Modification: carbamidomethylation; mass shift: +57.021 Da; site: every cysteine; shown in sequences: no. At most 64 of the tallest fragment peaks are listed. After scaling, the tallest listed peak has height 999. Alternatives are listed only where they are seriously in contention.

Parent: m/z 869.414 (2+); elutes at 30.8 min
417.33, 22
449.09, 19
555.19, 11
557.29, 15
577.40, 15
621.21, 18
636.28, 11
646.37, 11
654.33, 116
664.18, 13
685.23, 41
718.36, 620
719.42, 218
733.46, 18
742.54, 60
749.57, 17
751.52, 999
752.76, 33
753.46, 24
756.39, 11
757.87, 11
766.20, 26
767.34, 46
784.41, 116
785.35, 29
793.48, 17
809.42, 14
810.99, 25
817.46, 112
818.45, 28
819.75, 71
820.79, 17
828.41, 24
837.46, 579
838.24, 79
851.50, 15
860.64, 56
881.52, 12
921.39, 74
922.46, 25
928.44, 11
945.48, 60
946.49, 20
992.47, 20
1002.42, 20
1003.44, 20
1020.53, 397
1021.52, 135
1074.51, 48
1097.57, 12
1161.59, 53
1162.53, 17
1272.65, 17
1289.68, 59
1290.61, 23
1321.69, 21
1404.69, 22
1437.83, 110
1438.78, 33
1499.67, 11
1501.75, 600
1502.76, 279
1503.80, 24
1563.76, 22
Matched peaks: 417.33 (y3 +IER), 718.36 (y6 +PGM(+15.99)), 817.46 (y7 +V), 945.48 (y8 +Q), 1074.51 (y9 +E), 1161.59 (y10 +S), 1289.68 (y11 +Q), 1404.69 (y12 +D), 1501.75 (y13 +P), 751.52 (y13²⁺), 921.39 (b8), 1020.53 (b9 +V), 1321.69 (b12 +PGM(+15.99)), 1563.76 (b14 +IE), 742.54 (y13-H2O²⁺), 810.99 (y14-H2O²⁺), 646.37 (b6-H2O), 860.64 (prec-H2O²⁺), 719.42 (y6 isotope), 818.45 (y7 isotope), 922.46 (b8 isotope), 946.49 (y8 isotope), 1021.52 (b9 isotope), 1162.53 (y10 isotope), 1290.61 (y11 isotope), 1502.76 (y13 isotope)
Sequences that fit:
- VHPDQSEQVPGM(+15.99)IER - 0.99
Modifications: oxidation on M12
Elemental formula: C72H116N22O26S
Theoretical neutral mass: 1736.8152 Da
Matched intensity: 70%
Protein: Small ribosomal subunit protein bS6 (rpsF, P0A4D1)
Species: Escherichia coli
Observed mass: 1736.813 Da

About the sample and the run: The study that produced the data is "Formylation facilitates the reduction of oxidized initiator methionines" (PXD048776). The sample derives from Escherichia coli. The protease here was trypsin. These are CID spectra. Fragment m/z values are accurate only to about 0.5.